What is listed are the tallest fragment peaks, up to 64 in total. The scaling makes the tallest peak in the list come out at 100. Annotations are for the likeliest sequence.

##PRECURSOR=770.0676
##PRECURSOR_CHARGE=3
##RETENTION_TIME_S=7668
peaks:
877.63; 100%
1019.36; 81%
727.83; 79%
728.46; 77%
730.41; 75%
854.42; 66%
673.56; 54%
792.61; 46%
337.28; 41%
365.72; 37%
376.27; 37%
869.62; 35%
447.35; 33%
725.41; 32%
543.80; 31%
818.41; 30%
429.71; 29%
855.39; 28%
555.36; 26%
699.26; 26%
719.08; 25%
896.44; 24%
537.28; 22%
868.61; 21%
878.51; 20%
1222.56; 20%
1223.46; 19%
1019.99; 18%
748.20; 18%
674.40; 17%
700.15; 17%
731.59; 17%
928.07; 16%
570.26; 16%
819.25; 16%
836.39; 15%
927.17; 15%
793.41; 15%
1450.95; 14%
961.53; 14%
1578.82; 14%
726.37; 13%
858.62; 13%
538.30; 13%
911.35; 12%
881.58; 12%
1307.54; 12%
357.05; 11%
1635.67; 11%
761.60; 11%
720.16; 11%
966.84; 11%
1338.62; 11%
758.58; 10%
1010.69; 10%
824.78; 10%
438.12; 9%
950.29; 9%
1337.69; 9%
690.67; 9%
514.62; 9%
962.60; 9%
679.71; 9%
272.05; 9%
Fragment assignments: y1 +K[+229.1629] (376.27), y2 +A (447.35), y4 +PE (673.56), y4^2 (337.28), y5 +G (730.41), y5^2 (365.72), y6^2 +Q (429.71), y8^2 +DL (543.80), y11^2 +PDV (699.26), y12^2 +G (727.83), y13^2 +E (792.61), y15^2 +GL (877.63), y16^2 +V (927.17), y18^2 +PS (1019.36), b3 +GDV (272.05), b6 +PSV (555.36), b8 +GL (725.41), b9 +E (854.42), b10 +G (911.35), b13 +PDV (1222.56), b14 +D (1337.69), b16 +LQ (1578.82), b17 +G (1635.67), b17^2 (818.41), b20^2 +PEA (966.84), y12-18^2 (719.08), y15-18^2 (868.61), y17-18^2 (961.53), b5-18 (438.12), b6-18 (537.28), b9-18 (836.39), y4+i (674.40), b8+i (726.37), y5+i (731.59), b9+i (855.39), b13+i (1223.46)
Peptide call: GDVPSVGLEGPDVDLQGPEAK[+229.1629] - almost certain
Calculated mass: 2307.1797 Da; Backbone bonds with an ion: 13 of 20; Source protein: Neuroblast differentiation-associated protein AHNAK (AHNAK, Q09666); Species: Homo sapiens; Precursor neutral mass: 2307.181 Da

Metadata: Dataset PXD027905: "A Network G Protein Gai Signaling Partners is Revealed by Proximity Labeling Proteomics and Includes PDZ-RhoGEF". The sample is from Homo sapiens. Peptides were produced with trypsin as the protease. Instrument used: Orbitrap Fusion. Fragmentation used: CID. Fragment m/z values are accurate only to about 0.5.